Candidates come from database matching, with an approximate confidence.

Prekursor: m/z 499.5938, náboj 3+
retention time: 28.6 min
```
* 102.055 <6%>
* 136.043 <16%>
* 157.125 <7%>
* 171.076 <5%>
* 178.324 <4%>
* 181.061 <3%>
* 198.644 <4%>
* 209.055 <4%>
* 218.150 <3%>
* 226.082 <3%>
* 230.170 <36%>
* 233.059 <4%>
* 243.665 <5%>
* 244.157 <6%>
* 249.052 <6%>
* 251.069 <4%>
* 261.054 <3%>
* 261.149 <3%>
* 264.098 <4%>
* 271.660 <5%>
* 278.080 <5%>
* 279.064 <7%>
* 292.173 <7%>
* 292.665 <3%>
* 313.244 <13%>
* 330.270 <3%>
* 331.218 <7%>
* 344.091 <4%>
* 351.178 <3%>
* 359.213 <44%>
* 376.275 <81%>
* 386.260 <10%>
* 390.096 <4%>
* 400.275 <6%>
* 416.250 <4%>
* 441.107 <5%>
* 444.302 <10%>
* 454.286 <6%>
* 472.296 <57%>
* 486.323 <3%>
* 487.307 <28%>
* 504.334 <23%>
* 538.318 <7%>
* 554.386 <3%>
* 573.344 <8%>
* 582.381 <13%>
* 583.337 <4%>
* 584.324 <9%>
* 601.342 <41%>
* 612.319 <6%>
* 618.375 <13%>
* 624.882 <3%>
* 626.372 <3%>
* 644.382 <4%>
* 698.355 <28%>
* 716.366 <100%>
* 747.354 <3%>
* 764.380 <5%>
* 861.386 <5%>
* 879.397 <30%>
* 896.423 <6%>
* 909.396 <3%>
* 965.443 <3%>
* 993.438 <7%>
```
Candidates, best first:
1. (tmt)-ELEDM(diox)NQK(tmt) (0.90)
Mods: a TMT 6/10/11-plex tag on the N-terminus, dioxidation on M5 and a TMT 6/10/11-plex tag on K8
Chemical formula: C56[13C]8H107N13[15N]2O23S
Calculated monoisotopic mass: 1495.7594 Da
Bond coverage: 7 of 7
Protein: Troponin I, fast skeletal muscle (Tnni2, P13412)
Protein's organism: Mus musculus
Residues the ladder does not order: none
Marked peaks: 102.055 imm. E, 230.170 intact tag, 244.157 y2-NH3^2+, 251.069 internal DM(diox)-CO, 278.080 internal M(diox)N, 279.064 internal DM(diox), 331.218 a1, 359.213 b1, 376.275 y1, 444.302 a2, 454.286 b2-H2O, 472.296 b2, 486.323 y2-H2O, 487.307 y2-NH3, 504.334 y2, 573.344 a3, 601.342 b3, 618.375 y3, 698.355 b4-H2O, 716.366 b4, 764.380 y4-NH3, 861.386 b5-H2O, 879.397 b5, 965.443 a6, 993.438 b6

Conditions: Organism(s): Mus musculus. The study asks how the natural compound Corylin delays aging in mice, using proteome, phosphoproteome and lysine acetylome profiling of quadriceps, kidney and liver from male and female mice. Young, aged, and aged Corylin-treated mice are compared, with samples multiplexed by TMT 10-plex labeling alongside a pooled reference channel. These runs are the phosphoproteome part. Recorded for this sample: strain: C57BL/6J; material: quadriceps muscle; extract: TiO2 phosphopeptide enrichment (acetyl-lysine flow-through); sex: female; mixed groups: young, aged, aged + Corylin, pooled reference. Digestion: trypsin. Source instrument: Orbitrap Fusion Lumos.